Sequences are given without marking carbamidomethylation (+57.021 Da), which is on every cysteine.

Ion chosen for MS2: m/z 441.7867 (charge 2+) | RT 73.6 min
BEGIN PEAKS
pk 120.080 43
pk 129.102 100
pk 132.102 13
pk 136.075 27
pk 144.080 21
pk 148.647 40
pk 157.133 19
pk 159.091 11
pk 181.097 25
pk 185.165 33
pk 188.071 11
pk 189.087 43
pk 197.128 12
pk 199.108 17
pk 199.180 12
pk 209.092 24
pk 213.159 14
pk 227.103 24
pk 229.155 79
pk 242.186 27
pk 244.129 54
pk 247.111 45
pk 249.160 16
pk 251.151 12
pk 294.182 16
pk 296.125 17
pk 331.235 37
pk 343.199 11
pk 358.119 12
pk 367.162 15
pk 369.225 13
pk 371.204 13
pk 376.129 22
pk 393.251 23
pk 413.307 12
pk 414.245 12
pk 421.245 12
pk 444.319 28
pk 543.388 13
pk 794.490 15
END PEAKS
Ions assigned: [(331.24, "y3"), (444.32, "y4"), (227.10, "b2"), (209.09, "b2-H2O"), (199.11, "a2"), (543.39, "y5"), (132.10, "y1"), (421.25, "b4-H2O")]
Rank 1: EPLVIKAL
Posterior probability: 99%
Molecular formula: C42H75N9O11
Calculated mass: 881.5586 Da
Error: +0.3 ppm
Bonds covered: 5 of 7
Source protein: Huntingtin (HTT, P42858)
Residues: 1426-1433
Order not shown by the fragments: E1-P2, K6-A7

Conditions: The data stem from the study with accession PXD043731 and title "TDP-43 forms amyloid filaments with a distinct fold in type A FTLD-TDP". This one is from Homo sapiens. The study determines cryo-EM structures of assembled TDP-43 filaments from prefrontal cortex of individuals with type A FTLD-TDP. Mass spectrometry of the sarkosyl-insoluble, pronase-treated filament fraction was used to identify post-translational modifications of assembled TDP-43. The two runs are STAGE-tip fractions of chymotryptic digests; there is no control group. Proteins were digested with chymotrypsin. Acquired on Orbitrap Eclipse with HCD.